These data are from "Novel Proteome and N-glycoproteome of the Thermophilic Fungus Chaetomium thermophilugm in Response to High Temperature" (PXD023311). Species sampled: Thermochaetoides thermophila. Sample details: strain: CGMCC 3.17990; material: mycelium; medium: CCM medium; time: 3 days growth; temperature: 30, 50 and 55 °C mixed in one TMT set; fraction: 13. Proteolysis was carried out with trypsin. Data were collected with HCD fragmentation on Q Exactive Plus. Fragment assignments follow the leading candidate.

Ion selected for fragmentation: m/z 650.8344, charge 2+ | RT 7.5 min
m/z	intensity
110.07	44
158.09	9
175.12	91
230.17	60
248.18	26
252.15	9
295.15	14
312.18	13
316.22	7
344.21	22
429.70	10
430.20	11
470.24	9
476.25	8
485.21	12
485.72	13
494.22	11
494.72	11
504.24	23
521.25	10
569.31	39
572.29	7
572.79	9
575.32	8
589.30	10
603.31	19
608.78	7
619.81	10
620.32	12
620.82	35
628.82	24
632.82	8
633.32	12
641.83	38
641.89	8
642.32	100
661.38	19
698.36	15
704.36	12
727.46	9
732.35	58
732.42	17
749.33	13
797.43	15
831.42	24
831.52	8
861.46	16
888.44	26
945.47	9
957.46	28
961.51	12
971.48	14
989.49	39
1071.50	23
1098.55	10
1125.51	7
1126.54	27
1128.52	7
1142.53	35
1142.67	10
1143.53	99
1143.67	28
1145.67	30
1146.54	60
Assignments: 110.07 immonium H, 158.09 y1-17, 175.12 y1, 230.17 intact tag, 295.15 y2-17, 312.18 y2, 316.22 a1, 344.21 b1, 470.24 y4, 476.25 a2, 504.24 b2, 569.31 y5, 575.32 a3, 603.31 b3, 641.83 p-18^2, 642.32 p-17^2, 698.36 y6, 704.36 a4, 732.35 b4, 797.43 y7, 831.42 b5, 888.44 b6, 957.46 y8, 971.48 b7-18, 989.49 b7
First choice: (tmt)-NC(cam)VEVGTHR (99%)
Elemental formula: C50[13C]4H90N17[15N]O17S
Calculated monoisotopic mass: 1299.6557 Da
Intensity explained: 51%
Source protein: Pumilio domain-containing protein (CTHT_0002090, G0RZ87)
Location: 742-750
Stretches of unproven order: none
Another precursor seems to contribute: (tmt)-C(cam)AQC(cam)HTVEAGGGNK(tmt) (3+), giving 589.30 b3, 661.38 y5, 732.42 y6, 749.33 b4, 861.46 y7